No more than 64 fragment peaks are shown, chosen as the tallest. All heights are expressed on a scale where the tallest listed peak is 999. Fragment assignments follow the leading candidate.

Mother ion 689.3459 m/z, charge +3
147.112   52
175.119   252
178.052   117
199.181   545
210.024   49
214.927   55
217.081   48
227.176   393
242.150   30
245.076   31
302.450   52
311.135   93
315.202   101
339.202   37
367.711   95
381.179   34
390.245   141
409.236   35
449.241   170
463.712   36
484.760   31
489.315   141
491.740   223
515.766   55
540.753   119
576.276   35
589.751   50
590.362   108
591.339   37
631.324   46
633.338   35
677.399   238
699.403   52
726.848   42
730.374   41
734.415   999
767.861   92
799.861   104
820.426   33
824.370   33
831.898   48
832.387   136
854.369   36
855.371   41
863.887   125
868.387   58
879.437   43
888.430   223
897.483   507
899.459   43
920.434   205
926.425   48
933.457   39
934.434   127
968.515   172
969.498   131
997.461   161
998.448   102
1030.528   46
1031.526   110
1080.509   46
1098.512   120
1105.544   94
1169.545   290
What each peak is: y1 = 175.119, y3 = 390.245, y4 = 489.315, y5 = 590.362, y6 = 677.399, y6 2+ = 339.202, y7 = 734.415, y7 2+ = 367.711, y8 = 897.483, y8 2+ = 449.241, y9 = 968.515, y9 2+ = 484.760, y15 2+ = 799.861, y16 2+ = 863.887, y17 2+ = 920.434, b2 = 227.176, b8 = 926.425, b9 = 997.461, b10 = 1098.512, b11 = 1169.545, y15-CH4SO 2+ = 767.861, y16-NH3 2+ = 855.371, y17-CH4SO 2+ = 888.430, b10-H2O = 1080.509, b11-CH4SO = 1105.544, a2 = 199.181, int LQ = 242.150, int VSK = 315.202
Candidates, best first:
1) LLLQM(ox)DSSATAYGSTVSKR, carrying a sodium ion in place of a proton (+21.982 Da) at an undetermined site - 90%
Organism: Homo sapiens

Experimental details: The sample analysed here came from Homo sapiens. Plasma proteomics of biologic-naive axial spondyloarthritis patients before and during treatment with the TNF inhibitor adalimumab, sampled at baseline, day 3-5, week 2 and week 14. Patients were classified as responders or non-responders by ASAS20 at week 14 to find markers of treatment effect and response. Sample details: material: depleted plasma; time: baseline; treatment: none (pre-treatment); clinical group: axial spondyloarthritis, responder. Digested with trypsin. The peptides were measured on Q Exactive HF.